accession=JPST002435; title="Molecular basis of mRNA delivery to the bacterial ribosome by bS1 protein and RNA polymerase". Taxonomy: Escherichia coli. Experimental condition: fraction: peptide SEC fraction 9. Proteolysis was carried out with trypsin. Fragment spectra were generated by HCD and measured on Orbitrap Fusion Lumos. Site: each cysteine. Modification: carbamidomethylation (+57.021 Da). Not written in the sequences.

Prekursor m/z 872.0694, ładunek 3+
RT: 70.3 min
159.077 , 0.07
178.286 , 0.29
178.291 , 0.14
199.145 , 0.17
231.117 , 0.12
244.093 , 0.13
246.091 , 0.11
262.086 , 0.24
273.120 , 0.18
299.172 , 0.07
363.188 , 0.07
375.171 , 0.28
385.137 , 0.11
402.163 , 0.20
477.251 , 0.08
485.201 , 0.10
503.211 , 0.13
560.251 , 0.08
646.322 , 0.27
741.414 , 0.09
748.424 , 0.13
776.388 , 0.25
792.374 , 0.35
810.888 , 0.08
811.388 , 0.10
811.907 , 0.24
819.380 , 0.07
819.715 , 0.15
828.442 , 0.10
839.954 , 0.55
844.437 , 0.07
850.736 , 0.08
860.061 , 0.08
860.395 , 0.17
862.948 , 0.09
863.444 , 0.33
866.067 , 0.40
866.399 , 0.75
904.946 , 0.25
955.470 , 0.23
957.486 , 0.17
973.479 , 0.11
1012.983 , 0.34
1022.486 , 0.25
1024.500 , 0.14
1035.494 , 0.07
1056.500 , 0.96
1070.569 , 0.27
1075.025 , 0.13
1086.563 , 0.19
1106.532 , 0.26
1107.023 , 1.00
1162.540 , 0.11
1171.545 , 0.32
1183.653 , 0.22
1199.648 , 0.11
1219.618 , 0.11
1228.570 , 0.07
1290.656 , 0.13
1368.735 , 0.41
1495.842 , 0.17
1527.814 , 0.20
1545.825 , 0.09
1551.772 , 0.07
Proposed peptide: TGNETSDTWFNAAIAM(ox)NKPWSEK
Chance of being right: 0.99
Modified residues: oxidation on M16
Formula: C114H168N30O39S
Species: Escherichia coli
Specificity: one end was not made by the enzyme
Interpreted peaks: y3 at 363.19, y5 at 646.32, y8 at 1035.49, y9 at 1106.53, y10 at 1219.62, y11 at 1290.66, y14^2 at 811.91, y15^2 at 904.95, y16^2 at 955.47, y17^2 at 1012.98, y18^2 at 1056.50, y19^2 at 1107.02, y20^2 at 1171.55, y21^2 at 1228.57, y21^3 at 819.38, b2 at 159.08, b3 at 273.12, b4 at 402.16, b5 at 503.21, y18-CH4SO^2 at 1024.50, y19-CH4SO^2 at 1075.03, y20-H2O^2 at 1162.54, b4-NH3 at 385.14, b5-H2O at 485.20, prec-CH4SO^3 at 850.74, prec-H2O^3 at 866.07, prec-NH3^3 at 866.40, int(NE) at 244.09, int(M(ox)N) at 262.09, y21^3 M+1 at 819.72